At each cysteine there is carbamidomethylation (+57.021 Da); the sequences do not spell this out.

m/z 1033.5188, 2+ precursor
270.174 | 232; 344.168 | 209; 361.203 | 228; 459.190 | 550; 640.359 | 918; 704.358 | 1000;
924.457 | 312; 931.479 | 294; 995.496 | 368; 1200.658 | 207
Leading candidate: GLVESMANGVLAGYPM[Oxidation]VDVK
Reliability: 60%
Precursor neutral mass: 2065.023 Da
Peak annotations: 361.20 y3; 704.36 y6; 924.46 y8; 995.50 y9; 1200.66 y12-CH4SO; 459.19 internal PM[Oxidation]VD

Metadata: Sample species: Streptococcus pneumoniae TIGR4. Conditions of this sample: strain: TIGR4; material: purified 70S ribosome; extract: in-gel trypsin digest, three gel slices. The proteins had been digested by trypsin. MS instrument: Q Exactive HF.